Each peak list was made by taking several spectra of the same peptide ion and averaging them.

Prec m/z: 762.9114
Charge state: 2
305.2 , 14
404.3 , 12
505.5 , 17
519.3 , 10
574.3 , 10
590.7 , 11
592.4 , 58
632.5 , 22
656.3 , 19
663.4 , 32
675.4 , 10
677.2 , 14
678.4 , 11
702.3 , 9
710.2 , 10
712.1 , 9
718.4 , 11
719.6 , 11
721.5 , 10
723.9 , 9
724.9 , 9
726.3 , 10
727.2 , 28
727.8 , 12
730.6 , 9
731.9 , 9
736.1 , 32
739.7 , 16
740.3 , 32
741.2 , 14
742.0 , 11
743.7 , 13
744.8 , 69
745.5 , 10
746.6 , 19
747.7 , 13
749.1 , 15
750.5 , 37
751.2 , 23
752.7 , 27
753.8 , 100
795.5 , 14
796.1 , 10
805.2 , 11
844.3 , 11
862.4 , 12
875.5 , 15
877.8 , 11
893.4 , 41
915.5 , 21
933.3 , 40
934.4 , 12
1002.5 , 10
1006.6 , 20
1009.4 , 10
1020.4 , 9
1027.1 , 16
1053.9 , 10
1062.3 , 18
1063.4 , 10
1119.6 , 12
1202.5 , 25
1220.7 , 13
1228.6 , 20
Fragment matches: 305.2 is y3 +GTK, 404.3 is y4 +V, 505.5 is y5 +T, 592.4 is y6 +S, 663.4 is y7 +A, 893.4 is y9 +ET, 1006.6 is y10 +L, 1119.6 is y11 +L, 519.3 is b4, 632.5 is b5 +L, 862.4 is b7 +ET, 933.3 is b8 +A, 1020.4 is b9 +S, 1220.7 is b11 +TV, 875.5 is y9-H2O, 915.5 is b8-H2O, 1002.5 is b9-H2O, 753.8 is p-H2O 2+, 934.4 is b8 13C
Interpretation: YIELLETASTVGTK
Chance of being right: 99%
Mods: none
Share of listed intensity explained: 39%
From protein: Exosome complex component rrp42 (rrp42, O60124)
Residues: 265-278
Organism: Schizosaccharomyces pombe
Order not shown by the fragments: Y1-E3, E6-T7, G12-K14

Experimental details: The specimen is from Schizosaccharomyces pombe. For these spectra the fragmentation method was CID. MS2 resolution: low (0.5 m/z tolerance).